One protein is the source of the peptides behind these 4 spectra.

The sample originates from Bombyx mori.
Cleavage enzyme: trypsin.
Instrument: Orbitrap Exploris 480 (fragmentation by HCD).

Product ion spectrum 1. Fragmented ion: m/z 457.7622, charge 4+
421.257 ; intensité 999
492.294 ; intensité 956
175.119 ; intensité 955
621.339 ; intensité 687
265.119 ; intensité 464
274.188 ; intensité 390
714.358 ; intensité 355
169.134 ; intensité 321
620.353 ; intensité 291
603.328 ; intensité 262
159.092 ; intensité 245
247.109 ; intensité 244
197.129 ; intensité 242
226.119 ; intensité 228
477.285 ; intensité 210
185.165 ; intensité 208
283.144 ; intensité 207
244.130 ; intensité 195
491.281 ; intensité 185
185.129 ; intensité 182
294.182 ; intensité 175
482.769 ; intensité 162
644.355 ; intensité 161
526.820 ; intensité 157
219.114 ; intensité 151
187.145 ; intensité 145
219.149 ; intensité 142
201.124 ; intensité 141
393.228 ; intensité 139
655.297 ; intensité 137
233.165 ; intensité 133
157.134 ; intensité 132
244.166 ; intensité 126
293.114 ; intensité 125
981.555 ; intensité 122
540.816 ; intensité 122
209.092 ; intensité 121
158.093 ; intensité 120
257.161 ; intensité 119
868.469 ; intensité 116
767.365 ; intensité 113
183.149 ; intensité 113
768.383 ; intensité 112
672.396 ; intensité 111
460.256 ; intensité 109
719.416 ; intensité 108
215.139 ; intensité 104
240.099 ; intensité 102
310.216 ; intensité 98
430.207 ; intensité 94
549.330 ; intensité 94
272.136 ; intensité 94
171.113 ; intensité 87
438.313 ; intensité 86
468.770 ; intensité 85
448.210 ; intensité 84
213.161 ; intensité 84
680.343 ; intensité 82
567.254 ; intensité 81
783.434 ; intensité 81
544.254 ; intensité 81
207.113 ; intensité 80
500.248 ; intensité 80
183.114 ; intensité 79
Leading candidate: DKWNKPVLVQQAFVR (prob. 0.99)
What each peak is: 158.093 is y1-NH3+, 159.092 is imm W, 169.134 is PV-CO internal, 175.119 is y1+, 185.165 is VL-CO internal, 197.129 is PV internal, 213.161 is VL internal, 219.114 is AF internal, 226.119 is b2-H2O+, 244.130 is b2+, 257.161 is y2-NH3+, 274.188 is y2+, 310.216 is PVL internal, 421.257 is y3+, 430.207 is b3+, 482.769 is b8-NH3++, 491.281 is b8++, 492.294 is y4+, 540.816 is b9++, 544.254 is b4+, 603.328 is y5-NH3+, 620.353 is y5+, 868.469 is b7+, 981.555 is b8+

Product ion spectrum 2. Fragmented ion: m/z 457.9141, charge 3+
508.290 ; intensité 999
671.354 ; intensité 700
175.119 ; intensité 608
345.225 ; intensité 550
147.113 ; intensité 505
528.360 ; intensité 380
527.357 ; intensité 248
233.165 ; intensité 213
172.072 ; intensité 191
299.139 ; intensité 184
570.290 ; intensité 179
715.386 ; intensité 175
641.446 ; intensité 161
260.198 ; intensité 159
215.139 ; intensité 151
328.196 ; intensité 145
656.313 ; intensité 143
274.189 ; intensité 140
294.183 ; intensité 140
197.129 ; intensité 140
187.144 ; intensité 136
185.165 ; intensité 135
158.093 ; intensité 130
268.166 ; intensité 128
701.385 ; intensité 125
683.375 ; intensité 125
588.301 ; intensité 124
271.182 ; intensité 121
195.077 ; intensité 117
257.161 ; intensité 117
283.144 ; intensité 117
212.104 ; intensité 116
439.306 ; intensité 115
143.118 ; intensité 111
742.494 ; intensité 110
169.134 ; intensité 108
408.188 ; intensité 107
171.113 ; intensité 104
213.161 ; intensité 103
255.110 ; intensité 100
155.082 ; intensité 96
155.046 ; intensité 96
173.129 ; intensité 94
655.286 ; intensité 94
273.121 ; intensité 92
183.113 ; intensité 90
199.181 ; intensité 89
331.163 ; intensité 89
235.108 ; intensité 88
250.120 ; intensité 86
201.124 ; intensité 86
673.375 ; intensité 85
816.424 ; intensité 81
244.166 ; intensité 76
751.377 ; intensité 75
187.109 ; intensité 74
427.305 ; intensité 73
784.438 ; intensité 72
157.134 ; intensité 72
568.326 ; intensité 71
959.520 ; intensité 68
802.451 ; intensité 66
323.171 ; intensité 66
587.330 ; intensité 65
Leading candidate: SKDVGTLYYAVR (prob. 0.99)
What each peak is: 158.093 is y1-NH3+, 175.119 is y1+, 257.161 is y2-NH3+, 274.189 is y2+, 328.196 is y3-NH3+, 331.163 is b3+, 345.225 is y3+, 508.290 is y4+, 570.290 is b6-H2O+, 588.301 is b6+, 671.354 is y5+, 683.375 is b7-H2O+, 701.385 is b7+, 784.438 is y6+

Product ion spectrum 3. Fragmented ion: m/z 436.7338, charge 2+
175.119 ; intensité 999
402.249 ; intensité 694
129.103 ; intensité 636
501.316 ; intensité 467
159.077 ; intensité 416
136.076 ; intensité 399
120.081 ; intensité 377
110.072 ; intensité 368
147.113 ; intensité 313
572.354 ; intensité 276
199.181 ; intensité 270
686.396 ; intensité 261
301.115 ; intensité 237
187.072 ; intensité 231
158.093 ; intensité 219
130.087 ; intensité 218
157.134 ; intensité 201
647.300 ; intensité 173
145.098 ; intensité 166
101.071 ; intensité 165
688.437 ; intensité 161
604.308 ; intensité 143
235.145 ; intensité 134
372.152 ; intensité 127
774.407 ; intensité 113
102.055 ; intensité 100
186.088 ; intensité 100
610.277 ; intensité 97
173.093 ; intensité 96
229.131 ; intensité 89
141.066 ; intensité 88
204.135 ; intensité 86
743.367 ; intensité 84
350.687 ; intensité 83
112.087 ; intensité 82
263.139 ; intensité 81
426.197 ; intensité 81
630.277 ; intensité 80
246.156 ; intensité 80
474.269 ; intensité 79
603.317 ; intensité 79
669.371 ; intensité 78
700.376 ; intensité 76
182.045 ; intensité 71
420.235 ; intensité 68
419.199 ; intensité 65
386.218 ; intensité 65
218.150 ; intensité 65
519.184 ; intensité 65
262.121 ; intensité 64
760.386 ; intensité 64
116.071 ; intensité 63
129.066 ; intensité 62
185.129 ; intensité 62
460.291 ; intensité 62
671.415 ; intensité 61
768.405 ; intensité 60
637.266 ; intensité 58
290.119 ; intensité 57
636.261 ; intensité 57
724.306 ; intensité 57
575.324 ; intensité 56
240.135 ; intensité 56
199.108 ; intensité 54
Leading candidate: DANAVGVAR (prob. 0.99)
What each peak is: 112.087 is imm R-NH3, 158.093 is y1-NH3+, 159.077 is a2+, 175.119 is y1+, 186.088 is AN internal, 187.072 is b2+, 229.131 is y2-NH3+, 246.156 is y2+, 301.115 is b3+, 372.152 is b4+, 402.249 is y4+, 501.316 is y5+, 572.354 is y6+, 669.371 is y7-NH3+, 686.396 is y7+

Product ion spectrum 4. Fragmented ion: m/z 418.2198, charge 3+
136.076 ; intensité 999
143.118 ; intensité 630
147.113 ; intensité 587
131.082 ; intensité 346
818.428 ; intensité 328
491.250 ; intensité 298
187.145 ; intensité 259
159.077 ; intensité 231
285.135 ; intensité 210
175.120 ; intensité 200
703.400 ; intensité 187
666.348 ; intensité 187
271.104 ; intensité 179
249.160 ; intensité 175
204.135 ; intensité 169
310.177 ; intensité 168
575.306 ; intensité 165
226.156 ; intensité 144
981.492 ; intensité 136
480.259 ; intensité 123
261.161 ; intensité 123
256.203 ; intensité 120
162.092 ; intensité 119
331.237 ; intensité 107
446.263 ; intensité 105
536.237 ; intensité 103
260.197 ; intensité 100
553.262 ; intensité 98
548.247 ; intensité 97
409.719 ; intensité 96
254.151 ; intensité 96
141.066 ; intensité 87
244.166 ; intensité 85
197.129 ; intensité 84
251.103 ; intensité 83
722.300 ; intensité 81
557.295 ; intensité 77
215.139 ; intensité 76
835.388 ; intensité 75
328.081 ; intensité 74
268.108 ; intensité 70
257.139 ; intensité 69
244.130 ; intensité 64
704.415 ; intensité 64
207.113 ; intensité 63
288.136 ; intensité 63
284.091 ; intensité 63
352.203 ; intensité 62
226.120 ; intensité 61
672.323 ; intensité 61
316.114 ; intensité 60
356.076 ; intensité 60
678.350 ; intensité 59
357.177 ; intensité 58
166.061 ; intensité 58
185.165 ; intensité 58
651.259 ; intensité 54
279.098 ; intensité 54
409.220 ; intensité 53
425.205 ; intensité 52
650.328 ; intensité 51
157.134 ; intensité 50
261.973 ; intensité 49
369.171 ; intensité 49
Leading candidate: GTIYDKEDALK (prob. 0.99)
What each peak is: 131.082 is a2+, 136.076 is imm Y, 141.066 is b2-H2O+, 147.113 is y1+, 159.077 is b2+, 187.145 is TI-CO internal, 197.129 is TI-H2O internal, 215.139 is TI internal, 244.130 is DK internal, 244.166 is a3+, 251.103 is YD-CO internal, 254.151 is b3-H2O+, 260.197 is y2+, 279.098 is YD internal, 316.114 is EDA internal, 331.237 is y3+, 352.203 is y6++, 409.719 is y7++, 446.263 is y4+, 491.250 is y8++, 536.237 is YDKE internal, 557.295 is y5-H2O+, 575.306 is y5+, 678.350 is b6+, 703.400 is y6+, 818.428 is y7+, 981.492 is y8+

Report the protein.
Dolichyl-diphosphooligosaccharide--protein glycosyltransferase subunit 2 (A0A8R2AKK8).

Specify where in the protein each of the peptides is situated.
SKDVGTLYYAVR (42-53), GTIYDKEDALK (133-143), DKWNKPVLVQQAFVR (414-428), DANAVGVAR (499-507).

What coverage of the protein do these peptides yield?
8% (47 of 624 residues).